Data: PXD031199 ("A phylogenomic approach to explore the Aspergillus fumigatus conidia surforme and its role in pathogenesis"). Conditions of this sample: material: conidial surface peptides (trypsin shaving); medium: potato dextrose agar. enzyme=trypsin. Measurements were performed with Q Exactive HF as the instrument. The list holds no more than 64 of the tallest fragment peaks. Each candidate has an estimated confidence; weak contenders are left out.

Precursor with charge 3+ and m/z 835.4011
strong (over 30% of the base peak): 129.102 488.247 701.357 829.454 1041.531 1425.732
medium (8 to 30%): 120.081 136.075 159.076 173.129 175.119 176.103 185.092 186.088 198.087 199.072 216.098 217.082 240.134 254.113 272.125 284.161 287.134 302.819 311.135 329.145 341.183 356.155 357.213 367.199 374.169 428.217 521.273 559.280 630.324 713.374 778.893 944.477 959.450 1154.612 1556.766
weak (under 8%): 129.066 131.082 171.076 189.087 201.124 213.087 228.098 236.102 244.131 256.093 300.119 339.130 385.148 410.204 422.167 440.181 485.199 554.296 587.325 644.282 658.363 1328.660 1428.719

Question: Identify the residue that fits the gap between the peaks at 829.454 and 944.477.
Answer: For a gap of 115.023, the match is aspartate (D), with residue mass 115.027.

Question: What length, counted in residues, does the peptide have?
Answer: Peptide length = 25 residues.

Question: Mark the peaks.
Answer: {"a2": 131.082, "b2": 159.076, "internal-ST-H2O": 171.076, "internal-TV-CO": 173.129, "y1": 175.119, "internal-PS": 185.092, "internal-GQ": 186.088, "internal-ST": 189.087, "internal-QS-H2O": 198.087, "internal-SE-H2O": 199.072, "internal-TV": 201.124, "internal-PD": 213.087, "internal-QS": 216.098, "internal-SE": 217.082, "internal-AAP": 240.134, "internal-DK": 244.131, "internal-PSS-H2O": 254.113, "internal-PSS": 272.125, "b3": 287.134, "internal-PDK": 341.183, "b4-H2O": 356.155, "b4": 374.169, "b5-H2O": 485.199, "y4": 488.247, "y10^2": 521.273, "internal-PDKAAA": 554.296, "y5": 559.280, "y6": 630.324, "y7": 701.357, "y14^2": 713.374, "y15^2": 778.893, "y8": 829.454, "y9": 944.477, "y10": 1041.531, "y11": 1154.612, "y13": 1328.660, "y14": 1425.732, "y15": 1556.766}

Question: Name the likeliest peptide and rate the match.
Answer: {"TGQSEGSTTVMPSSIPDKAAAPSER": 0.99}

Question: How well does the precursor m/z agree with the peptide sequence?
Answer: The calculated m/z comes out at 835.4026, for an error of -1.8 ppm.

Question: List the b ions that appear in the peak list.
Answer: b2, b3 and b4.

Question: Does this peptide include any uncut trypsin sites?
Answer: The missed-cleavage count is 1, with no cut after K18.

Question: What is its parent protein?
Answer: AMP-activated protein kinase glycogen-binding domain-containing protein (IFM60648_04955, A0ABQ1AAE9, Aspergillus lentulus), residues 486 to 510 (other genes whose proteins hold it: 2).